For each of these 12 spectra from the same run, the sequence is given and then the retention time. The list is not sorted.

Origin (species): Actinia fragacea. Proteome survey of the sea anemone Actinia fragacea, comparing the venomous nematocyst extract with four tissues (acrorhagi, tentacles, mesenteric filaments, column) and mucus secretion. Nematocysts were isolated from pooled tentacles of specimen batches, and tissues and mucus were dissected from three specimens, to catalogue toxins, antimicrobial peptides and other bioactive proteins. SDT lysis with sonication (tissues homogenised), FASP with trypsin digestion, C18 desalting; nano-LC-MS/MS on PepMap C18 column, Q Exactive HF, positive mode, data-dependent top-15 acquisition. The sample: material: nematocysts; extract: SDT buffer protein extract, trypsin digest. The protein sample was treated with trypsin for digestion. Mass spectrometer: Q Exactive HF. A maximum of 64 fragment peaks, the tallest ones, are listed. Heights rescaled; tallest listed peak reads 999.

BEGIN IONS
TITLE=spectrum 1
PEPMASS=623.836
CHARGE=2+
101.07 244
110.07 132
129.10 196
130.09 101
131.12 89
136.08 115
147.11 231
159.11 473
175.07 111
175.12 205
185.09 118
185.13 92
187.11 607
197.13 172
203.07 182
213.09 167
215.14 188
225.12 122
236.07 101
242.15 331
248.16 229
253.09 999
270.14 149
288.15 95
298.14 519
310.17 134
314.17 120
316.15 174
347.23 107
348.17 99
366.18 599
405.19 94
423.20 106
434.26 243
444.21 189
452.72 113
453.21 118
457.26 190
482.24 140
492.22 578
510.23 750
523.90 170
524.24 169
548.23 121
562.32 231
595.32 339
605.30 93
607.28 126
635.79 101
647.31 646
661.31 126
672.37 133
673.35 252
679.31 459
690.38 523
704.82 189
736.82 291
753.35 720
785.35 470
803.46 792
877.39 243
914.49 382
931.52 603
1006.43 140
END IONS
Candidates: {"DSIQIQQSVTK": "99%"}
Labelled peaks: 803.46: y7, 931.52: y8, 690.38: y6, 298.14: b3-H2O, 914.49: y8-NH3, 673.35: y6-NH3, 101.07: Q immonium, 434.26: y4, 147.11: y1, 562.32: y5, 248.16: y2, 129.10: y1-H2O, 457.26: y8-H2O 2+, 444.21: b4, 203.07: b2, 316.15: b3, 672.37: y6-H2O, 175.07: a2, 347.23: y3, 130.09: y1-NH3, 288.15: a3
Eluted at 30.3 min

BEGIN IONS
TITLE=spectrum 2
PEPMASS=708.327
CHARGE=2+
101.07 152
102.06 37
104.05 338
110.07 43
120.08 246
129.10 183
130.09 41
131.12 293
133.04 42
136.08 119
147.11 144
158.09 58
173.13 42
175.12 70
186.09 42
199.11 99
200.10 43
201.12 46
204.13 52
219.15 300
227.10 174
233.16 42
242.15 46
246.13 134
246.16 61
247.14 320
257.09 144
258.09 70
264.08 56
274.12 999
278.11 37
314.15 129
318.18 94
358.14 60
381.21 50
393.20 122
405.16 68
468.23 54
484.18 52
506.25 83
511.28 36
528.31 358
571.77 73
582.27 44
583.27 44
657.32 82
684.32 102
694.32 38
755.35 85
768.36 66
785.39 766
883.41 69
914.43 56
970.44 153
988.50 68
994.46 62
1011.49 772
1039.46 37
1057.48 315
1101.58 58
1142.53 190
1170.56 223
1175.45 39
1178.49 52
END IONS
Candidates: {"LC(+57.02)MPEPC(+57.02)PINGK": "99%"}
Labelled peaks: 274.12: b2, 1011.49: y9, 785.39: y7, 528.31: y5, 104.05: M immonium, 1142.53: y10, 129.10: y1-H2O, 227.10: PE internal, 147.11: y1, 246.13: a2, 393.20: y7 2+, 199.11: PE-CO internal, 318.18: y3, 506.25: y9 2+, 571.77: y10 2+, 258.09: PC(+57.02) internal, 405.16: b3, 768.36: y7-NH3, 994.46: y9-NH3, 358.14: MPE internal, 914.43: y8, 468.23: PC(+57.02)PI internal, 484.18: PEPC(+57.02) internal, 204.13: y2, 582.27: PC(+57.02)PIN internal, 133.04: C(cam) immonium, 130.09: y1-NH3, 694.32: PEPC(+57.02)PI internal, 102.06: E immonium, 511.28: y5-NH3
Eluted at 43.1 min

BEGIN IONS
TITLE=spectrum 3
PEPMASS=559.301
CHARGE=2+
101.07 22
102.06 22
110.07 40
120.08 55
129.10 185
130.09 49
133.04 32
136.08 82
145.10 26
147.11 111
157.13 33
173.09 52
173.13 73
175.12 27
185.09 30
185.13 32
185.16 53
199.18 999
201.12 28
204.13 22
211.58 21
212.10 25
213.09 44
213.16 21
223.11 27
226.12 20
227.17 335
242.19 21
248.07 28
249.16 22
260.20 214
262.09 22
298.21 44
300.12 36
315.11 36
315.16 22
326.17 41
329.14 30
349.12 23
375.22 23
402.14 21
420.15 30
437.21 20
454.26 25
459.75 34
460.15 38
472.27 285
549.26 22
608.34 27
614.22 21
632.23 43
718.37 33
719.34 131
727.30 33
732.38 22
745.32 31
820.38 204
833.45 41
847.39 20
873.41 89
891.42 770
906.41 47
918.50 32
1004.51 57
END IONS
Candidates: {"LIATC(+57.02)SPDLK": "99%"}
Labelled peaks: 199.18: a2, 891.42: y8, 227.17: b2, 472.27: y4, 260.20: y2, 820.38: y7, 129.10: y1-H2O, 719.34: y6, 147.11: y1, 873.41: y8-H2O, 1004.51: y9, 173.09: AT internal, 130.09: y1-NH3, 298.21: b3, 213.09: PD internal, 326.17: PDL internal, 460.15: C(+57.02)SPD internal, 300.12: SPD internal, 157.13: IA-CO internal, 133.04: C(cam) immonium, 185.13: IA internal, 185.09: SP internal, 420.15: ATC(+57.02)S internal, 248.07: C(+57.02)S internal, 145.10: AT-CO internal, 454.26: y4-H2O, 375.22: y3, 349.12: TC(+57.02)S internal, 262.09: TC(+57.02) internal, 242.19: y2-H2O, 437.21: y8-H2O 2+
Eluted at 32.5 min

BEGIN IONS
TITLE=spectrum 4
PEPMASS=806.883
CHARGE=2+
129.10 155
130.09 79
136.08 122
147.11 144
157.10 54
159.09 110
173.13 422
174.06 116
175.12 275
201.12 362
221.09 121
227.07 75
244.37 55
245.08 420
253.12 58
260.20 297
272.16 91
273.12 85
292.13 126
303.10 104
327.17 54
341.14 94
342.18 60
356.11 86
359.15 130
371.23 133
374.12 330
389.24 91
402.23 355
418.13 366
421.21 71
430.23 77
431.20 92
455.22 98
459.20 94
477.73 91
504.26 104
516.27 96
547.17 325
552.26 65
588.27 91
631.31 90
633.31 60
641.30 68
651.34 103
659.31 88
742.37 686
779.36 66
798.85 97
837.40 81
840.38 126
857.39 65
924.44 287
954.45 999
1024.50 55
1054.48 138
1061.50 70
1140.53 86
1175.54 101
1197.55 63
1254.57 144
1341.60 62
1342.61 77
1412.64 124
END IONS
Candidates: {"TVASGGWPDPENPSAK": "99%"}
Labelled peaks: 954.45: y9, 742.37: y7, 173.13: a2, 201.12: b2, 402.23: y4, 129.10: y1-H2O, 147.11: y1, 1254.57: y12, 840.38: y8-NH3, 1412.64: y14, 159.09: W immonium, 455.22: b6-H2O, 516.27: y5, 341.14: PEN internal, 477.73: y9 2+, 272.16: b3, 659.31: b7, 1140.53: y10, 273.12: ASGG internal, 130.09: y1-NH3, 1342.61: y13 isotope, 641.30: b7-H2O, 857.39: y8, 1197.55: y11, 1341.60: y13
Probable second peptide in the scan: GYAFNHSADFETVR/2 at m/z 807.37, with 175.12: y1, 221.09: b2, 292.13: b3, 651.34: y5, 924.44: y8, 1061.50: y9, 1175.54: y10
Eluted at 39.4 min

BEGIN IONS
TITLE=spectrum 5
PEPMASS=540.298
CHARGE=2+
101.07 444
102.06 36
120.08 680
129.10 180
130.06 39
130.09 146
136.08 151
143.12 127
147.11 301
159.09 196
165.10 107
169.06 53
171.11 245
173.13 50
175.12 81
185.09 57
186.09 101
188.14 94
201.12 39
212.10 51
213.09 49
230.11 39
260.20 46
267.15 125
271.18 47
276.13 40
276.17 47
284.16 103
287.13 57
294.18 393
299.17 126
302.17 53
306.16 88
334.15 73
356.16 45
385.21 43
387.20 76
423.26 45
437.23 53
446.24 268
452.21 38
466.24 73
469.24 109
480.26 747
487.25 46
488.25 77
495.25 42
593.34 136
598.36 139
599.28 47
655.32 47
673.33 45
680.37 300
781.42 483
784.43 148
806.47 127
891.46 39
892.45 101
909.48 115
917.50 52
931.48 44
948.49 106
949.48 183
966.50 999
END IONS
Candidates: {"IGQTSIWFK": "99%"}
Labelled peaks: 966.50: y8, 480.26: y3, 120.08: F immonium, 781.42: y6, 101.07: Q immonium, 294.18: y2, 147.11: y1, 680.37: y5, 446.24: y7-H2O 2+, 171.11: b2, 159.09: W immonium, 949.48: y8-NH3, 129.10: y1-H2O, 130.09: y1-NH3, 593.34: y4, 143.12: a2, 299.17: b3, 909.48: y7, 469.24: b5-H2O, 948.49: y8-H2O, 284.16: TSI-H2O internal, 186.09: GQ internal, 892.45: y7-NH3, 306.16: WF-CO internal, 488.25: TSIW internal, 387.20: SIW internal, 334.15: WF internal, 287.13: GQT internal, 302.17: TSI internal, 212.10: QT-H2O internal, 173.13: SI-CO internal, 276.17: y2-H2O, 271.18: a3, 487.25: b5, 201.12: SI internal, 891.46: y7-H2O, 230.11: QT internal
Eluted at 51.2 min

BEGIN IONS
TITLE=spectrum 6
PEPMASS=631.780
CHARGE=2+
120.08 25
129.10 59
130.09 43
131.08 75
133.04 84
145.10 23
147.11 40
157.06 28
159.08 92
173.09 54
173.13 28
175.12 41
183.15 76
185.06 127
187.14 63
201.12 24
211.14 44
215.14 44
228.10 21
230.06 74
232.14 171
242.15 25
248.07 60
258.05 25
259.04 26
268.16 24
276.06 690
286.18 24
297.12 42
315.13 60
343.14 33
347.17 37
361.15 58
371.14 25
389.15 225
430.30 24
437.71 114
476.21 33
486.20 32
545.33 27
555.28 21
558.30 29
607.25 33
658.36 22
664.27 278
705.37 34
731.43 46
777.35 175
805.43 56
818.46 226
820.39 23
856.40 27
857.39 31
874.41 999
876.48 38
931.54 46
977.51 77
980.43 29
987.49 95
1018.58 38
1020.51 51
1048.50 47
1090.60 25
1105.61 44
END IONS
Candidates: {"C(+57.02)DLPLGMEDGR": "99%"}
Labelled peaks: 874.41: y8, 276.06: b2, 664.27: y6, 389.15: b3, 777.35: y7, 232.14: y2, 437.71: y8 2+, 987.49: y9, 133.04: a1, 183.15: LP-CO internal, 248.07: a2, 361.15: a3, 211.14: LP internal, 175.12: y1, 347.17: y3, 476.21: y4, 607.25: y5, 486.20: b4, 857.39: y8-NH3, 856.40: y8-H2O, 258.05: b2-H2O, 371.14: b3-H2O, 268.16: PLG internal
Eluted at 44.8 min

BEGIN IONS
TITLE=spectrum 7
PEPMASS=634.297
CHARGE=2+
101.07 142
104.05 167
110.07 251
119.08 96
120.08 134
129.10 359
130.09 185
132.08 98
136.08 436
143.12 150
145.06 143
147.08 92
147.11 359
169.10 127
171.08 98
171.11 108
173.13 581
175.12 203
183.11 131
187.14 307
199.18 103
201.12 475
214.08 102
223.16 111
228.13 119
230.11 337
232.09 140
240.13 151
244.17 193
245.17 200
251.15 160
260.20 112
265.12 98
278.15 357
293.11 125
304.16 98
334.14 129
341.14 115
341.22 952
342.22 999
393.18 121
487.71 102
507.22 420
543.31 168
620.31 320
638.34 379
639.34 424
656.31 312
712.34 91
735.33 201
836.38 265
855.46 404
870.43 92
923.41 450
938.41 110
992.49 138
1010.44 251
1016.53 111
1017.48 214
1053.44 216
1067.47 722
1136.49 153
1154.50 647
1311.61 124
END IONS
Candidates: {"LSGSSTDINDMK": "99%"}
Labelled peaks: 1067.47: y10, 1154.50: y11, 173.13: a2, 201.12: b2, 923.41: y8, 507.22: y4, 129.10: y1-H2O, 147.11: y1, 278.15: y2, 620.31: y5, 836.38: y7, 1010.44: y9, 735.33: y6, 130.09: y1-NH3, 104.05: M immonium, 1136.49: y11-H2O, 240.13: b3-H2O, 232.09: SGS internal, 183.11: b2-H2O, 393.18: y3, 214.08: SGS-H2O internal
Eluted at 25.2 min

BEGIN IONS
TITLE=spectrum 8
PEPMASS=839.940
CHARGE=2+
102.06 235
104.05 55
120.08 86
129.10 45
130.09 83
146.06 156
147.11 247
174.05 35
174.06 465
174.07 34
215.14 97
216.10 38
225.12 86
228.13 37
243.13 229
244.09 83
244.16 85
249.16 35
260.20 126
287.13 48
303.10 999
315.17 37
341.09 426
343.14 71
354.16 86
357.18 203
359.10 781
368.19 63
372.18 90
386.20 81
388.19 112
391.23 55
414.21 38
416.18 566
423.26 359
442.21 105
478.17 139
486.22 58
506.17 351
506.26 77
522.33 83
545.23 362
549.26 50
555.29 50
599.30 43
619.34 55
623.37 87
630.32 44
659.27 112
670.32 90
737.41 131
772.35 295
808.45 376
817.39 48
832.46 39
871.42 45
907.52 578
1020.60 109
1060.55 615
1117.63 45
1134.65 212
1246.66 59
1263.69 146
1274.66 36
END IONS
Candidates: {"(+42.01)-MELENIVANTVYIK": "99%"}
Labelled peaks: 303.10: b2, 907.52: y8, 416.18: b3, 174.06: b1, 808.45: y7, 545.23: b4, 423.26: y3, 772.35: b6, 147.11: y1, 102.06: E immonium, 243.13: EL internal, 1134.65: y10, 357.18: LEN internal, 146.06: a1, 1263.69: y11, 737.41: y6, 260.20: y2, 659.27: b5, 388.19: a3, 1020.60: y9, 215.14: EL-CO internal, 372.18: ELE internal, 623.37: y5, 225.12: EL-H2O internal, 354.16: ELE-H2O internal, 522.33: y4, 130.09: y1-NH3, 244.09: EN internal, 386.20: VANT internal, 1246.66: y11-NH3, 486.22: ELEN internal, 104.05: M immonium, 287.13: ANT internal, 1117.63: y10-NH3, 129.10: y1-H2O, 871.42: b7, 216.10: NT internal, 228.13: NI internal, 315.17: NTV internal
Eluted at 77.8 min

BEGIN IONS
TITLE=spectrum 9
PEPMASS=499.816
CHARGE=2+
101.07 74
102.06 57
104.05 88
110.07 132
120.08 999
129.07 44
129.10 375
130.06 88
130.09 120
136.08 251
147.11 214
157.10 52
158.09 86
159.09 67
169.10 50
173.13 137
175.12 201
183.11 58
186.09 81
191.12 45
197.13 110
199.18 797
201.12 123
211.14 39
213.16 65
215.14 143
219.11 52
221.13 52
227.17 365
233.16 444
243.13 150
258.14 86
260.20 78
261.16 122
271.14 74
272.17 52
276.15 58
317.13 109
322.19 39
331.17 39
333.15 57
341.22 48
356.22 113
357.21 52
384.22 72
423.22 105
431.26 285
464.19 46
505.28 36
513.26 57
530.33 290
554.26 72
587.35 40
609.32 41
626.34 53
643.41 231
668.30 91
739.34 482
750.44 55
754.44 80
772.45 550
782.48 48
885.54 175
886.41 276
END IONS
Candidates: {"ILEIVGNIK": "99%"}
Labelled peaks: 199.18: a2, 772.45: y7, 129.10: y1-H2O, 227.17: b2, 530.33: y5, 431.26: y4, 643.41: y6, 147.11: y1, 885.54: y8, 130.09: y1-NH3, 356.22: b3, 754.44: y7-H2O, 260.20: y2, 271.14: VGN internal, 384.22: IVGN internal, 102.06: E immonium, 357.21: y3-NH3
Eluted at 50.9 min

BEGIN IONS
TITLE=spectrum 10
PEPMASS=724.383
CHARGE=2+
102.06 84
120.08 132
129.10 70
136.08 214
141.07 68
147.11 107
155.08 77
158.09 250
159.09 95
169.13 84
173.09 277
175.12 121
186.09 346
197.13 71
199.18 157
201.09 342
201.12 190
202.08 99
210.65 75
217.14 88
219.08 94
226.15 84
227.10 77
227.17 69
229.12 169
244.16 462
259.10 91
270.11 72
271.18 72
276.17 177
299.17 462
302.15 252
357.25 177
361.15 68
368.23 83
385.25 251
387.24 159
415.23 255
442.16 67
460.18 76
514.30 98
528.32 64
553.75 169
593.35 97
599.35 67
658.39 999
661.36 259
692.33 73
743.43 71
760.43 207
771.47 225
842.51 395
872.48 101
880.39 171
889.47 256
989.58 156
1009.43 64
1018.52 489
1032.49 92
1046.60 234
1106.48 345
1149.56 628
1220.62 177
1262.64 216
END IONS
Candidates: {"AESNGFALPGFLPK": "99%"}
Labelled peaks: 658.39: y6, 244.16: y2, 842.51: y8, 201.09: b2, 173.09: a2, 415.23: LPGF internal, 302.15: PGF internal, 1046.60: y10, 771.47: y7, 357.25: y3, 989.58: y9, 120.08: F immonium, 147.11: y1, 259.10: SNG internal, 226.15: y2-H2O, 102.06: E immonium, 270.11: b3-H2O, 129.10: y1-H2O, 442.16: b5-NH3
Probable second peptide in the scan: NALMEEVFEPIR/2 at m/z 724.37, with 175.12: y1, 186.09: b2, 299.17: b3, 385.25: y3, 514.30: y4, 661.36: y5, 760.43: y6, 889.47: y7, 1018.52: y8, 1149.56: y9, 1262.64: y10
Eluted at 69.6 min

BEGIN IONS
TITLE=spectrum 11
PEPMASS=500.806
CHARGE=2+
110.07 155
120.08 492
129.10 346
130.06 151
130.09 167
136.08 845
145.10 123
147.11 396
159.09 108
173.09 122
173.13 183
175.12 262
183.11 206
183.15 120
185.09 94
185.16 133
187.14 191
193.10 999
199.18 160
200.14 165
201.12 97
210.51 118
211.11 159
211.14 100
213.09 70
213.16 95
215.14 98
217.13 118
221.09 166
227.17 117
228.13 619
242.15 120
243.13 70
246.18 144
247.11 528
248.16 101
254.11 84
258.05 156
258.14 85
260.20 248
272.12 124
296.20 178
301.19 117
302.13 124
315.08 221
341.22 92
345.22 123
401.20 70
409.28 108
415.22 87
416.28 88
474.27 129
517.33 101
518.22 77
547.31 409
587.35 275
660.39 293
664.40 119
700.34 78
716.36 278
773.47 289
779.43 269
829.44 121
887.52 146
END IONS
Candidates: {"LNIISDVVK": "99%"}
Labelled peaks: 228.13: b2, 547.31: y5, 147.11: y1, 129.10: y1-H2O, 660.39: y6, 773.47: y7, 130.09: y1-NH3, 200.14: a2, 211.11: b2-NH3, 887.52: y8, 246.18: y2, 302.13: SDV internal, 341.22: b3, 415.22: ISDV internal, 401.20: SDVV internal
Probable second peptide in the scan: GYDFTGVLK/2 at m/z 500.26, with 221.09: b2, 260.20: y2, 416.28: y4, 517.33: y5, 664.40: y6, 779.43: y7
Eluted at 52.4 min

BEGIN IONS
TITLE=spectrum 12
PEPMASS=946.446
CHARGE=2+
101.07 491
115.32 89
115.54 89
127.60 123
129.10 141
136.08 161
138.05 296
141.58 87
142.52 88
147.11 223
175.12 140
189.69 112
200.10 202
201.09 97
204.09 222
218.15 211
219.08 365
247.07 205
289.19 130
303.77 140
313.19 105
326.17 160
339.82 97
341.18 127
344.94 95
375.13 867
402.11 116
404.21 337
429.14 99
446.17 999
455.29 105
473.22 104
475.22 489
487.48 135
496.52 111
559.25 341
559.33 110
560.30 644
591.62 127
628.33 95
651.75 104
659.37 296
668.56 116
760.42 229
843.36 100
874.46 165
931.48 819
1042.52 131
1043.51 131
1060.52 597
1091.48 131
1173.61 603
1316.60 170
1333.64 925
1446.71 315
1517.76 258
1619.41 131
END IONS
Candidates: {"DMQALC(+57.02)LEGNTVGVDAAK": "99%"}
Labelled peaks: 446.17: b4, 1333.64: y13, 375.13: b3, 931.48: y10, 560.30: y6, 1173.61: y12, 1060.52: y11, 101.07: Q immonium, 219.08: a2, 559.25: b5, 404.21: y4, 1446.71: y14, 659.37: y7, 1517.76: y15, 760.42: y8, 147.11: y1, 218.15: y2, 247.07: b2, 200.10: QA internal, 1316.60: y13-NH3, 874.46: y9, 129.10: y1-H2O, 289.19: y3, 313.19: QAL internal, 473.22: QALC(+57.02) internal, 429.14: b4-NH3
Eluted at 57.3 min